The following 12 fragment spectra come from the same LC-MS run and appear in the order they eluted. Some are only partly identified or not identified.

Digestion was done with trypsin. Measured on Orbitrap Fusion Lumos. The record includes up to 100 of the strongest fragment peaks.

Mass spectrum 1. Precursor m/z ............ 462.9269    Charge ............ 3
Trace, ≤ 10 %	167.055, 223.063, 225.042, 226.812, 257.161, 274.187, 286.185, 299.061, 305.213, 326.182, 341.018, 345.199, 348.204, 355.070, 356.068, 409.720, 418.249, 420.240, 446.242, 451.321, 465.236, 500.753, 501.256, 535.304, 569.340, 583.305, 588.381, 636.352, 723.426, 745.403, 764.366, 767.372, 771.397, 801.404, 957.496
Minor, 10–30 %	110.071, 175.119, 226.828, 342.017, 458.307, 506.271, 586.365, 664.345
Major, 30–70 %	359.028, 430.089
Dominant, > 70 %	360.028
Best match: (+304.21)-TEEHQAIVR
Chance of being right: 99%
Explained peaks: 110.071 (imm(H)), 175.119 (y1), 257.161 (y2-NH3), 274.187 (y2), 305.213 (tag ion), 458.307 (y4), 465.236 (b5 2+), 500.753 (b6 2+), 501.256 (b6 2+ iso1), 535.304 (b2), 569.340 (y5-NH3), 586.365 (y5), 636.352 (a3), 664.345 (b3), 723.426 (y6), 801.404 (b4)

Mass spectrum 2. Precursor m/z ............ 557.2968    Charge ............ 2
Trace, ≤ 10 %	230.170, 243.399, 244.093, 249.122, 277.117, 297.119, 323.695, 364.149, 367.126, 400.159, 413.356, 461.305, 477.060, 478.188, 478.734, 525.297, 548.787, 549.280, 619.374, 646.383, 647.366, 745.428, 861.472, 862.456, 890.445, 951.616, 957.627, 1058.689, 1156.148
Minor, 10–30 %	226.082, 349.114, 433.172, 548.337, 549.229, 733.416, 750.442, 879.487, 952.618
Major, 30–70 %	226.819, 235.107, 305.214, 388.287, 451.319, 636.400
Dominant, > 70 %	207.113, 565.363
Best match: SFENANK(+304.21)
Chance of being right: 98%
Explained peaks: 207.113 (a2), 226.082 (internal EN-H2O), 235.107 (b2), 244.093 (internal EN), 249.122 (internal FE-CO), 277.117 (internal FE), 305.214 (tag ion), 364.149 (b3), 451.319 (y1), 478.188 (b4), 548.337 (y2-NH3), 548.787 (precursor-NH3 2+), 549.229 (b5), 565.363 (y2), 619.374 (y3-NH3), 636.400 (y3), 733.416 (y4-NH3), 750.442 (y4), 861.472 (y5-H2O), 862.456 (y5-NH3), 879.487 (y5)

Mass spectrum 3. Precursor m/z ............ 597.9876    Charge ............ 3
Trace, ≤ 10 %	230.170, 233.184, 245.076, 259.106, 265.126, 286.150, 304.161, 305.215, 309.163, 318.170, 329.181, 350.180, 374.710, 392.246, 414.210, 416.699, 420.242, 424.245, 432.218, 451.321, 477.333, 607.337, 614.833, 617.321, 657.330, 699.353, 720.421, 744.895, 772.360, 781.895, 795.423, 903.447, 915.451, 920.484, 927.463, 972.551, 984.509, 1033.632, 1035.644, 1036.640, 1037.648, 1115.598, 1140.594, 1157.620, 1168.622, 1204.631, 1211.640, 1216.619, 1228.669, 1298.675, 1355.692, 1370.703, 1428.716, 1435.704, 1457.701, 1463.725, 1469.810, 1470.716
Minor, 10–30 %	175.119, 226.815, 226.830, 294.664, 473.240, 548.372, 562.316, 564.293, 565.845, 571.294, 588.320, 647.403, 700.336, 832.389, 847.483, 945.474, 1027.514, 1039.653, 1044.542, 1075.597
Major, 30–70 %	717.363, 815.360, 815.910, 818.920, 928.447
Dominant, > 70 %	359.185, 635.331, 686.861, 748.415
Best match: (+304.21)-N(+0.98)GSALVIDEAGRER
Chance of being right: 99%
Explained peaks: 175.119 (y1), 245.076 (internal DE), 286.150 (y2-H2O), 294.664 (y5 2+), 304.161 (y2), 305.215 (tag ion), 329.181 (internal GSAL), 350.180 (y6-H2O 2+), 359.185 (y6 2+), 392.246 (a1), 414.210 (internal EAGR), 416.699 (y7 2+), 420.242 (b1), 473.240 (y8 2+), 564.293 (b3), 571.294 (y5-NH3), 588.320 (y5), 607.337 (a4), 614.833 (y11 2+), 617.321 (b4-H2O), 635.331 (b4), 686.861 (y13 2+), 699.353 (y6-H2O), 700.336 (y6-NH3), 717.363 (y6), 720.421 (a5), 744.895 (b12 2+), 748.415 (b5), 815.360 (y7-NH3), 832.389 (y7), 847.483 (b6), 927.463 (y8-H2O), 928.447 (y8-NH3), 945.474 (y8), 1027.514 (y9-NH3), 1044.542 (y9), 1075.597 (b8), 1140.594 (y10-NH3), 1157.620 (y10), 1204.631 (b9), 1211.640 (y11-NH3), 1228.669 (y11), 1298.675 (y12-NH3), 1355.692 (y13-NH3)

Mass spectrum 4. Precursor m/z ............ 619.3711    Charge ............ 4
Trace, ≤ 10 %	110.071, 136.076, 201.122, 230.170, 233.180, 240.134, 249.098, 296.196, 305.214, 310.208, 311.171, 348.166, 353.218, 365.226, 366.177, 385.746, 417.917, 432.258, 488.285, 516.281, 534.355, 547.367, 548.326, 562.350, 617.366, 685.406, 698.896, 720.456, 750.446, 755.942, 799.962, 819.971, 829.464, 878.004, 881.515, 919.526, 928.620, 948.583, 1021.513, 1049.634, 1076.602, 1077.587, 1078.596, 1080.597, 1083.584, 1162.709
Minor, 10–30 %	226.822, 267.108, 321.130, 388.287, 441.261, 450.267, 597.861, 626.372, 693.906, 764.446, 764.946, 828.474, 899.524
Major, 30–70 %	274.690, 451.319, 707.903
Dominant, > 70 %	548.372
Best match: EHVTK(+304.21)PVVGYIAGVTAPK(+304.21)
Chance of being right: 99%
Explained peaks: 110.071 (imm(H)), 136.076 (imm(Y)), 201.122 (internal VT), 249.098 (b2-H2O), 267.108 (b2), 274.690 (y2 2+), 296.196 (internal PVV), 305.214 (tag ion), 310.208 (y3 2+), 348.166 (b3-H2O), 353.218 (internal PVVG), 366.177 (b3), 417.917 (b9 3+), 441.261 (b5-H2O 2+), 450.267 (b5 2+), 451.319 (y1), 516.281 (internal PVVGY), 534.355 (internal TK(+304.21)), 548.326 (b7 2+), 548.372 (y2), 597.861 (b8 2+), 617.366 (b9-H2O 2+), 626.372 (b9 2+), 698.896 (b10-H2O 2+), 707.903 (b10 2+), 720.456 (y4), 764.446 (b11 2+), 764.946 (b11 2+ iso1), 799.962 (b12 2+), 828.474 (b13 2+), 878.004 (b14 2+), 881.515 (b5-H2O), 899.524 (b5), 919.526 (b15-H2O 2+)

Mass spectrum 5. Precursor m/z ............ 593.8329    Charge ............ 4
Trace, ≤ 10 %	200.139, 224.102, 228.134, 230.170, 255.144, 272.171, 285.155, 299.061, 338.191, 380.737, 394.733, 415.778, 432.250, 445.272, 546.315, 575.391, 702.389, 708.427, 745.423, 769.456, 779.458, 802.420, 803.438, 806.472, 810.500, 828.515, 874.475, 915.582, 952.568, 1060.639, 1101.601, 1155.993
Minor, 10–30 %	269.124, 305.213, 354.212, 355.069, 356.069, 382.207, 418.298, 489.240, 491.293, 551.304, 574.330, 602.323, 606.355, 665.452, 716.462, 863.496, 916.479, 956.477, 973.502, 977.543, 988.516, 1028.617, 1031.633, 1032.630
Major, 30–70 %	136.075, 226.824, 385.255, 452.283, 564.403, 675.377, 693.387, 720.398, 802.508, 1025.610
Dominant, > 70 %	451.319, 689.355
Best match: (+304.21)-WTQPGNIVTN(+0.98)GAYTLK(+304.21)
Chance of being right: 90%
Explained peaks: 136.075 (imm(Y)), 269.124 (internal PGN), 285.155 (internal GNI), 305.213 (tag ion), 382.207 (internal PGNI), 451.319 (y1), 491.293 (b1), 564.403 (y2), 574.330 (b2-H2O), 665.452 (y3), 702.389 (b3-H2O), 720.398 (b3), 810.500 (y4-H2O), 828.515 (y4), 874.475 (b5), 988.516 (b6), 1101.601 (b7)

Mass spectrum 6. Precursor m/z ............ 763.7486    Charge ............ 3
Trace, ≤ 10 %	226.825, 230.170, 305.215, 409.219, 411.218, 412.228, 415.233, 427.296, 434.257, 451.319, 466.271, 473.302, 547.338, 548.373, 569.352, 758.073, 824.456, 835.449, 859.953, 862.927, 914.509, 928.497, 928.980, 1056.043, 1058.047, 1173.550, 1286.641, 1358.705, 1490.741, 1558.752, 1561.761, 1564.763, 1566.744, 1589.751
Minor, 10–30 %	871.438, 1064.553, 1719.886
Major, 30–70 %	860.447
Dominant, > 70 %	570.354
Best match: (+304.21)-EIPMRPGQLFMDPK(+304.21) with a sodium ion in place of a proton (+21.982 Da) (unlocalised)
Chance of being right: 40%
Explained peaks: 305.215 (tag ion), 434.257 (b1), 451.319 (y1), 466.271 (b5 2+), 547.338 (b2), 548.373 (y2), 758.073 (precursor-NH3 3+), 862.927 (b12-NH3 2+), 871.438 (b12 2+), 914.509 (b5-NH3), 928.497 (y13 2+), 1358.705 (y9)

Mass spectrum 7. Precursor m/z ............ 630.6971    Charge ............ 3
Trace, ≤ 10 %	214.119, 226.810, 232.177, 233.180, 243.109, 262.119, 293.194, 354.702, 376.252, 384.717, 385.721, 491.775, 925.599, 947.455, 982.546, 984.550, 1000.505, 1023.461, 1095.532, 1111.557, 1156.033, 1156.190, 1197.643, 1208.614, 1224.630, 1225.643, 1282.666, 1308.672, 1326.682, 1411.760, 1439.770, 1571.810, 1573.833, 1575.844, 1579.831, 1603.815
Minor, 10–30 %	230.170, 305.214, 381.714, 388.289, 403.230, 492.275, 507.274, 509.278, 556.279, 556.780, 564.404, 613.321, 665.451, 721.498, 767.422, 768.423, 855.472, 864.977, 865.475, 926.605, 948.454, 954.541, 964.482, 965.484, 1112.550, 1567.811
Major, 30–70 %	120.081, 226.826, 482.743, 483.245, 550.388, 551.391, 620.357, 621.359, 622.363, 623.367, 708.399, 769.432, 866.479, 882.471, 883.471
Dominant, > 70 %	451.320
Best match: (+304.21)-RWDSDFLTLK(+304.21) via the M+1 peak
Chance of being right: 99%
Explained peaks: 120.081 (imm(F)), 305.214 (tag ion), 381.714 (b3 2+), 451.320 (y1), 482.743 (b5 2+), 483.245 (b5 2+ iso1), 556.279 (b6 2+), 556.780 (b6 2+ iso1), 564.404 (y2), 665.451 (y3), 925.599 (y5), 926.605 (y5 iso1), 947.455 (b5-NH3), 948.454 (b5-NH3 iso1), 964.482 (b5), 965.484 (b5 iso1), 1111.557 (b6), 1224.630 (b7), 1225.643 (b7 iso1)

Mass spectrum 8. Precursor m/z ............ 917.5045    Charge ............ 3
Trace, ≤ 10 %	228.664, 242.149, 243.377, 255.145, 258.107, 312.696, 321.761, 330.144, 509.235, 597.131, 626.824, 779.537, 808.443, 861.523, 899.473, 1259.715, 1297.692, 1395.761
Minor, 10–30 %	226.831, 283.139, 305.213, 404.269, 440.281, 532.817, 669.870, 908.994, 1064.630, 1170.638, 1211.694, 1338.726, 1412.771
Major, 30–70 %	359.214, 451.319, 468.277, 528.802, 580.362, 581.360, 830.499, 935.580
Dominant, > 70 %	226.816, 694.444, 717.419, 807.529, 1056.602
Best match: (+304.21)-YLLLQQ(+0.98)FSNPANPEIHEK(+304.21)
Chance of being right: 98%
Explained peaks: 242.149 (internal LQ), 258.107 (internal QQ(+0.98)), 283.139 (internal NPA), 305.213 (tag ion), 359.214 (y3 2+), 440.281 (a1), 451.319 (y1), 468.277 (b1), 509.235 (internal EIHE), 528.802 (y6 2+), 580.362 (y2), 581.360 (b2), 669.870 (y9 2+), 694.444 (b3), 717.419 (y3), 779.537 (a4), 807.529 (b4), 830.499 (y4), 935.580 (b5), 1056.602 (y6), 1064.630 (b6), 1170.638 (y7), 1211.694 (b7), 1338.726 (y9), 1412.771 (b9)

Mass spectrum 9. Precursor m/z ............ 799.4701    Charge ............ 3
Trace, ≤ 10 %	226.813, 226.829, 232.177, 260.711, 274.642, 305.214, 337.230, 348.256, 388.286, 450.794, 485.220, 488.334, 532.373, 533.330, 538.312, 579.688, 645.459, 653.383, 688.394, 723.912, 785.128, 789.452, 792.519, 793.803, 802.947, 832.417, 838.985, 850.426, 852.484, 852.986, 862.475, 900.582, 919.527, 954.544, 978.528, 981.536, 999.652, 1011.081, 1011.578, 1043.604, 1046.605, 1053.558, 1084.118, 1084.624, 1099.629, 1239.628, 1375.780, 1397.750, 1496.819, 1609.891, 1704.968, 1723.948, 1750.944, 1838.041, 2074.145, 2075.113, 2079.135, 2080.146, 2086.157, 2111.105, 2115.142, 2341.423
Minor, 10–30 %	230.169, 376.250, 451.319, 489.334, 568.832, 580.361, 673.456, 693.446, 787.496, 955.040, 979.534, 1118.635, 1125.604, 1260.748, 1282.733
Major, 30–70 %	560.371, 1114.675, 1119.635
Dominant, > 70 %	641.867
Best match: not identified

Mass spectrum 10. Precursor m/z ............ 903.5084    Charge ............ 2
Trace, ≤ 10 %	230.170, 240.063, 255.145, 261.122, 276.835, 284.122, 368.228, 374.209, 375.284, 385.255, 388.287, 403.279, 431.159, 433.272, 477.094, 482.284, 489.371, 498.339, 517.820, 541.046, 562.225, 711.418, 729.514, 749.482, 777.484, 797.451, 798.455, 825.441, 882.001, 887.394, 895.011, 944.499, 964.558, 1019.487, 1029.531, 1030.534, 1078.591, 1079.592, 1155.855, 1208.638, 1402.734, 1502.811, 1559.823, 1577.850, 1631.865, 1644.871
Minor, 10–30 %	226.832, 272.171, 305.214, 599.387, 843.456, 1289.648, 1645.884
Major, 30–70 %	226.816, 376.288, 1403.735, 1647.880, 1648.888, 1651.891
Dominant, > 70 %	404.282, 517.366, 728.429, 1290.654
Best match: (+304.21)-VIPYWN(+0.98)ETILPR
Chance of being right: 99%
Explained peaks: 255.145 (y2-NH3), 261.122 (internal PY), 272.171 (y2), 305.214 (tag ion), 368.228 (y3-NH3), 374.209 (internal IPY), 376.288 (a1), 385.255 (y3), 404.282 (b1), 431.159 (internal WN(+0.98)E), 489.371 (a2), 498.339 (y4), 517.366 (b2), 562.225 (internal PYWN(+0.98)), 599.387 (y5), 728.429 (y6), 749.482 (a4), 777.484 (b4), 825.441 (y7-H2O), 843.456 (y7), 1029.531 (y8), 1030.534 (y8 iso1), 1078.591 (b6), 1289.648 (y10), 1402.734 (y11)

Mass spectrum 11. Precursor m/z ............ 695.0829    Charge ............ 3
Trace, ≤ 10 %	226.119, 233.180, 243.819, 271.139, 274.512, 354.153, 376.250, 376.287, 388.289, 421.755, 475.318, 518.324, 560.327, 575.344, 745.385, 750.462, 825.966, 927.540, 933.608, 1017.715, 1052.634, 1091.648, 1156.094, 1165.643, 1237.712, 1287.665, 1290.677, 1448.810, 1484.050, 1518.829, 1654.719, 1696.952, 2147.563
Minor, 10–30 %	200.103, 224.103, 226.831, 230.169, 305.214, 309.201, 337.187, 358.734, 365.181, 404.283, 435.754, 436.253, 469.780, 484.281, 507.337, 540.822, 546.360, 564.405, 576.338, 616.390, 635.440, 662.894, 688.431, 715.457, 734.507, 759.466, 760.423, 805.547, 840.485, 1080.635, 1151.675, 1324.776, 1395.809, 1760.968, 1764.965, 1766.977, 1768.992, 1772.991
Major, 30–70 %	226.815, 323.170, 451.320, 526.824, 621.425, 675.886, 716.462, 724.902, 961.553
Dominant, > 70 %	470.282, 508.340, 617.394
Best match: (+304.21)-VNGIAPGAILTDALK(+304.21) and a sodium ion in place of a proton (+21.982 Da), position not fixed by the fragments
Chance of being right: 90%
Explained peaks: 305.214 (tag ion), 376.287 (a1), 404.283 (b1), 451.320 (y1), 518.324 (b2), 564.405 (y2), 575.344 (b3), 635.440 (y3), 662.894 (y10 2+), 688.431 (b4), 759.466 (b5), 840.485 (y14 2+), 1080.635 (b9-NH3), 1324.776 (y10), 1395.809 (y11), 1448.810 (b12)

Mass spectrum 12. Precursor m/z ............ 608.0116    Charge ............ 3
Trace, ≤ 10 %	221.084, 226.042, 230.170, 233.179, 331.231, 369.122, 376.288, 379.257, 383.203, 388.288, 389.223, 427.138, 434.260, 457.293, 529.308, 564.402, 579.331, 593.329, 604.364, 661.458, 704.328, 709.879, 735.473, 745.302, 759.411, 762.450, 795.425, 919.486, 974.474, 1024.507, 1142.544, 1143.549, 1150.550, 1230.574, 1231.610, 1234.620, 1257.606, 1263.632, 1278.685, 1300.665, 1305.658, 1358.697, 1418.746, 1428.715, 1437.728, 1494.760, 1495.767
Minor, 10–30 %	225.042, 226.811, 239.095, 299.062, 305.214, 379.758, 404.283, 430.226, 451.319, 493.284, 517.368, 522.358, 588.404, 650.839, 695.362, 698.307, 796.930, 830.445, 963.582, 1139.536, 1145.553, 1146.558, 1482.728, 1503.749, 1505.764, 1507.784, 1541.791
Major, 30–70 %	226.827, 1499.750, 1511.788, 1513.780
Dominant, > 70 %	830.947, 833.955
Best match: (+304.21)-VLAFLDAEDAK(+304.21) and a sodium ion in place of a proton (+21.982 Da), position not fixed by the fragments
Chance of being right: 90%
Explained peaks: 305.214 (tag ion), 376.288 (a1), 404.283 (b1), 430.226 (y5 2+), 451.319 (y1), 517.368 (b2), 522.358 (y2), 588.404 (b3), 709.879 (y10 2+), 735.473 (b4), 963.582 (b6), 974.474 (y6), 1234.620 (y8), 1300.665 (b9), 1305.658 (y9), 1418.746 (y10)